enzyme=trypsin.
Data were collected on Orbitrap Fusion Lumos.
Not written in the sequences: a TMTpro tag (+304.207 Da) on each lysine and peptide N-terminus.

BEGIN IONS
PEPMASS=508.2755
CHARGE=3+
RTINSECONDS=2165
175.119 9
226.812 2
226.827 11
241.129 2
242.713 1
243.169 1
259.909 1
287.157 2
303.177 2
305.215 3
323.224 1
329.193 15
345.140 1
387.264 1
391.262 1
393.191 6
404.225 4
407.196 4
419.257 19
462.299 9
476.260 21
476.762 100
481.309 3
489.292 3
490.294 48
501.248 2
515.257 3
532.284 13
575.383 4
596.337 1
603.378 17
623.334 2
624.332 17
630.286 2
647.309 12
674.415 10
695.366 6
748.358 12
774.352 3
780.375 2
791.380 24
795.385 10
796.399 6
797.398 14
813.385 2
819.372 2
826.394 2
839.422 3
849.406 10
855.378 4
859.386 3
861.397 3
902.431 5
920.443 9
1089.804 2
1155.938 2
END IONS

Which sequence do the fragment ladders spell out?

Precursor at m/z 508.2755 and 3+, hence neutral mass 1521.805 Da.

Start at 19.018 (water plus a proton) and follow the y series from the C-terminus:
y1 175.119: +156.101 = R
y2 303.177: +128.058 = Q
y3 404.225: +101.048 = T
y4 532.284: +128.059 = Q
y5 647.309: +115.025 = D
y6 748.358: +101.049 = T
y7 849.406: +101.048 = T
y8 920.443: +71.037 = A
End of the y ladder to MH+: 602.37 = a gap, not read here

In the b series, reading runs from the N-terminus and begins at a proton (1.007):
b1 419.257: +418.250 = N with the terminal +304.21
b2 490.294: +71.037 = A
b3 603.378: +113.084 = L/I
b4 674.415: +71.037 = A

The match is NALATTDQTQR (calculated mass 1521.807 Da). These steps cannot tell L from I.

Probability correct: 99%
Peak labels: 490.294 is b2+, 419.257 is b1+, 603.378 is b3+, 532.284 is y4+, 748.358 is y6+, 647.309 is y5+, 674.415 is b4+, 849.406 is y7+, 462.299 is a2+, 175.119 is y1+, 920.443 is y8+, 902.431 is y8-H2O+, 575.383 is a3+, 404.225 is y3+, 515.257 is y4-NH3+, 305.215 is whole tag, 303.177 is y2+, 630.286 is y5-NH3+, 391.262 is a1+, 345.140 is internal-TDQ